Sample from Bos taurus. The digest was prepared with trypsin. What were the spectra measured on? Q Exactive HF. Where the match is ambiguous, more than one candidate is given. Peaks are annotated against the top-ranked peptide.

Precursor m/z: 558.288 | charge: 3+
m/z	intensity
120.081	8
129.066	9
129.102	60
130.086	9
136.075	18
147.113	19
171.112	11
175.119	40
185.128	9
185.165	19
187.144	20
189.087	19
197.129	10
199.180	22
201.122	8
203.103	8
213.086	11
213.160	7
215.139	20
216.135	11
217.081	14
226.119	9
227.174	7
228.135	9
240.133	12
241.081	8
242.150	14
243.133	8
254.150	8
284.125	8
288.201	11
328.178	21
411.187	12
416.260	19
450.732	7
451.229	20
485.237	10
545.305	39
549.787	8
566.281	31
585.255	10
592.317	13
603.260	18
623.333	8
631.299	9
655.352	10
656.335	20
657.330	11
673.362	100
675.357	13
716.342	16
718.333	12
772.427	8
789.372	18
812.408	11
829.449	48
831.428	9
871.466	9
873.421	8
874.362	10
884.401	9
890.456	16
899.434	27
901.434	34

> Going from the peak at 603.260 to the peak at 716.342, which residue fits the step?
Observed difference: 113.082. Matching residue: leucine or isoleucine (L/I). Residue mass: 113.084.

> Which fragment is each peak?
y1 +R = 175.119 | y2 +L = 288.201 | y3 +Q = 416.260 | y4 +E = 545.305 | y5 +Q = 673.362 | y6 +V = 772.427 | y7 +G = 829.449 | b2 +SK = 216.135 | b5 +EEE = 603.260 | b6 +L = 716.342 | b8 +QG = 901.434 | y5-H2O = 655.352 | y5-NH3 = 656.335 | y5-H2O++ = 328.178 | b5-H2O = 585.255 | b8-NH3 = 884.401 | VQEQ internal = 485.237

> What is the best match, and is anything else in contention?
  SKEEELQGVQEQLR: 98%

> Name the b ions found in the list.
b2, b5, b6 and b8.